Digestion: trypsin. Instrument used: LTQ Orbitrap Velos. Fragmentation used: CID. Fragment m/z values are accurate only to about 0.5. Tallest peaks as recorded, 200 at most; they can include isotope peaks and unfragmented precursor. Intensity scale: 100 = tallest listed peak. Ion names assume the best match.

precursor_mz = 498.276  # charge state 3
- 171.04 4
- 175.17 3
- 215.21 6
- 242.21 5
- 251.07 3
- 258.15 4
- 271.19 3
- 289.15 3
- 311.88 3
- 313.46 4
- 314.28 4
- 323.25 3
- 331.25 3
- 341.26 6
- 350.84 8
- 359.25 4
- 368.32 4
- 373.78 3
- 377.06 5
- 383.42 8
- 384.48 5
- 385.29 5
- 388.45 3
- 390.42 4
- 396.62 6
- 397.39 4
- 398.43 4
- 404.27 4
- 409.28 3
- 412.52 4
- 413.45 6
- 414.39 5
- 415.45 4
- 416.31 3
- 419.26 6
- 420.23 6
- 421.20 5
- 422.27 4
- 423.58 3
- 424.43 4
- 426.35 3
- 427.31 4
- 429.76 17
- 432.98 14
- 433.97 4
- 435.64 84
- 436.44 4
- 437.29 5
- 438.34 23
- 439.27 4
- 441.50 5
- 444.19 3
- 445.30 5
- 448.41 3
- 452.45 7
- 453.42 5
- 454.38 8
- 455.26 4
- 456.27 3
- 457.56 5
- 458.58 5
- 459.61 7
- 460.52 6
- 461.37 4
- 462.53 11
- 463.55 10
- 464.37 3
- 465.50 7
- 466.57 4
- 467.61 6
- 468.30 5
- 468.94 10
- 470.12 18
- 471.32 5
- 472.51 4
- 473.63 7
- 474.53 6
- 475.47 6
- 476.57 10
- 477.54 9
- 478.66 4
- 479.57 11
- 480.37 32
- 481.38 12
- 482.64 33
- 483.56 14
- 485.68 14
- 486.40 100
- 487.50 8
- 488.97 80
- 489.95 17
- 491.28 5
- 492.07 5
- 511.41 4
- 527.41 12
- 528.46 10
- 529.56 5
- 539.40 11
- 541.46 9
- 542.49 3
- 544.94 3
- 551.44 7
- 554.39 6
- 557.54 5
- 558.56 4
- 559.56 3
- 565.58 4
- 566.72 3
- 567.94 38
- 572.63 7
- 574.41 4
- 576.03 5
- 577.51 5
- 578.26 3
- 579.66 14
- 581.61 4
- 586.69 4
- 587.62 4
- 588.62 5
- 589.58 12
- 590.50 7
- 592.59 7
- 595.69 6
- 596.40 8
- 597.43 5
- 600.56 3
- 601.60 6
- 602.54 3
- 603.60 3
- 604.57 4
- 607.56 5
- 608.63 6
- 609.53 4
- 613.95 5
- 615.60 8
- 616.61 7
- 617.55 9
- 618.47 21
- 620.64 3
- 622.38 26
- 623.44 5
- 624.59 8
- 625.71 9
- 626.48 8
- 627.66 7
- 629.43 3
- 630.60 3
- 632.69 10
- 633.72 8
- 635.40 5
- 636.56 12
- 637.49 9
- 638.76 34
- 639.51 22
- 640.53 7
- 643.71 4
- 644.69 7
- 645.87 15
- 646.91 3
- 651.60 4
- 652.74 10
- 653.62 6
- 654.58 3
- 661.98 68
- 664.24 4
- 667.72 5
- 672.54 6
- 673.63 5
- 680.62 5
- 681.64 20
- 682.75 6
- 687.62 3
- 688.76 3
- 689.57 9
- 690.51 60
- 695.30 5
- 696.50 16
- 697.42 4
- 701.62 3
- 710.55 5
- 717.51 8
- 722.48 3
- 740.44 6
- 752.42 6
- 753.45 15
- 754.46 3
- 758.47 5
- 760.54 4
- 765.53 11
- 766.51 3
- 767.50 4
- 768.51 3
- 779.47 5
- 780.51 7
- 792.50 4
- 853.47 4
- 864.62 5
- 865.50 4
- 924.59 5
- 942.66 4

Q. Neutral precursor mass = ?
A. 1491.806 Da, from (m/z − 1.00728) × 3.

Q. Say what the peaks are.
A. 438.34 y4; 622.38 y6 +AI; 792.50 y8 +GI; 454.38 y9^2 +D; 482.64 y10^2 +G; 539.40 y11^2 +I; 567.94 y12^2 +G; 618.47 y13^2 +T; 661.98 y14^2 +S; 690.51 y15^2 +G; 258.15 b3 +LGS; 717.51 y7-H2O; 636.56 b14-H2O^2; 439.27 y4 iso1; 623.44 y6 iso1

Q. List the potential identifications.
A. LGSTGIGDGIAIPHGK (prob. 0.99)